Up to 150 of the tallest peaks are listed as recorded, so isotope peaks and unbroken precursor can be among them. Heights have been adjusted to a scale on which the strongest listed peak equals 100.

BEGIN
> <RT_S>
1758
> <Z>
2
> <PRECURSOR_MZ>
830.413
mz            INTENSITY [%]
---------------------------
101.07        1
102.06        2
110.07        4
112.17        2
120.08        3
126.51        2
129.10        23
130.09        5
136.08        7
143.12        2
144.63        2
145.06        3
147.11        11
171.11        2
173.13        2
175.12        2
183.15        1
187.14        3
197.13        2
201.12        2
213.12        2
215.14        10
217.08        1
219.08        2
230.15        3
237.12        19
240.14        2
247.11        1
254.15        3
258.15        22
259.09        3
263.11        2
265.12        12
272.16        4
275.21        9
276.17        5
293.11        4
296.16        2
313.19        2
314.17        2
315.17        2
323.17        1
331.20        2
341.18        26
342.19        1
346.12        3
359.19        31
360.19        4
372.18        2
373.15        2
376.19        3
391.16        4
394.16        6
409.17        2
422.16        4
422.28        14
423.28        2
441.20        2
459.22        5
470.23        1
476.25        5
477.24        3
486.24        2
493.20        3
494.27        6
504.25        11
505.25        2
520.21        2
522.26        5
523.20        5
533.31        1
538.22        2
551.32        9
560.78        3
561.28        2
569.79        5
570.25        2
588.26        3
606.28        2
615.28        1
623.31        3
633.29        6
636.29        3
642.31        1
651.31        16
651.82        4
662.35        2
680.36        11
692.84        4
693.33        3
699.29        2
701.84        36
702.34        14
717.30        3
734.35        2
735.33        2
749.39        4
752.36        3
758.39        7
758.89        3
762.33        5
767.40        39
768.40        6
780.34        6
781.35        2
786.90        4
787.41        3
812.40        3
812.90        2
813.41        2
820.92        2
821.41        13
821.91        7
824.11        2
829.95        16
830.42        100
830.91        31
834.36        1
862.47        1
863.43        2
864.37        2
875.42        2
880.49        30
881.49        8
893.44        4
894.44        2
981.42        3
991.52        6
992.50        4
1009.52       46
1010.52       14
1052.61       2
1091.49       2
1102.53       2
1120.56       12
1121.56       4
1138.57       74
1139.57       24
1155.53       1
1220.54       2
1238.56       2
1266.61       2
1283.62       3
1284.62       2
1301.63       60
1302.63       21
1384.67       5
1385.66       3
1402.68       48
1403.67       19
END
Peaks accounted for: 147.11 = y1; 275.21 = y2; 422.28 = y3; 551.32 = y4; 680.36 = y5; 767.40 = y6; 880.49 = y7; 1009.52 = y8; 1138.57 = y9; 569.79 = y9 2+; 1301.63 = y10; 651.31 = y10 2+; 1402.68 = y11; 701.84 = y11 2+; 758.39 = y12 2+; 786.90 = y13 2+; 145.06 = b2; 258.15 = b3; 359.19 = b4; 522.26 = b5; 780.34 = b7; 129.10 = y1-H2O; 130.09 = y1-NH3; 533.31 = y4-H2O; 662.35 = y5-H2O; 749.39 = y6-H2O; 862.47 = y7-H2O; 991.52 = y8-H2O; 992.50 = y8-NH3; 1120.56 = y9-H2O; 560.78 = y9-H2O 2+; 1283.62 = y10-H2O; 642.31 = y10-H2O 2+; 1384.67 = y11-H2O; 692.84 = y11-H2O 2+; 693.33 = y11-NH3 2+; 240.14 = b3-H2O; 341.18 = b4-H2O; 504.25 = b5-H2O; 633.29 = b6-H2O; 762.33 = b7-H2O; 875.42 = b8-H2O; 1091.49 = b10-H2O; 1220.54 = b11-H2O; 230.15 = a3; 331.20 = a4; 494.27 = a5; 821.41 = p-H2O 2+; 143.12 = int. GI-CO; 171.11 = int. GI; 173.13 = int. LS-CO; 187.14 = int. IT-CO; 197.13 = int. IT-H2O; 201.12 = int. LS; 215.14 = int. IT; 217.08 = int. SE; 237.12 = int. TY-CO; 247.11 = int. TY-H2O; 254.15 = int. GIT-H2O; 259.09 = int. EE; 265.12 = int. TY; 272.16 = int. GIT; 276.17 = int. FK; 293.11 = int. YE; 346.12 = int. SEE; 372.18 = int. EEL; 394.16 = int. TYE; 493.20 = int. SEEF; 102.06 = E immonium; 120.08 = F immonium; 136.08 = Y immonium; 342.19 = b4-H2O isotope; 360.19 = b4 isotope; 423.28 = y3 isotope; 505.25 = b5-H2O isotope; 561.28 = y9-H2O 2+ isotope; 651.82 = y10 2+ isotope; 702.34 = y11 2+ isotope; 758.89 = y12 2+ isotope; 768.40 = y6 isotope; 781.35 = b7 isotope; 787.41 = y13 2+ isotope; 821.91 = p-H2O 2+ isotope; 881.49 = y7 isotope; 1010.52 = y8 isotope; 1121.56 = y9-H2O isotope; 1139.57 = y9 isotope; 1284.62 = y10-H2O isotope; 1302.63 = y10 isotope; 1403.67 = y11 isotope
Top hit: SGITYEELSEEFKK
Conf.: 99%
PTMs: none | Protein match: Phosphoribosyl-ATP pyrophosphatase (hisE, P62348) | Residues: 80-93 | Observed mass: 1658.811 Da | Stretches of unproven order: none

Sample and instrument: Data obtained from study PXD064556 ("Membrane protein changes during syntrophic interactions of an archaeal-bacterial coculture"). Species listed for the study: Nitratidesulfovibrio vulgaris str. Hildenborough and Methanococcus maripaludis S2. The study examines how membrane proteins change when the methanogenic archaeon Methanococcus maripaludis grows in syntrophic coculture with the bacterium Desulfovibrio vulgaris. Monocultures of each partner and cocultures were grown anaerobically in CCMA medium to stationary phase, in 5 biological replicates each, and analysed by label-free proteomics. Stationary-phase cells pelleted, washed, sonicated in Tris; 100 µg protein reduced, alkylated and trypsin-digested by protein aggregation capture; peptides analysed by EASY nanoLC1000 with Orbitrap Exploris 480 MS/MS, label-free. The proteins had been digested by trypsin. The peptide ions were fragmented by HCD; the mass spectrometer was Orbitrap Exploris 480.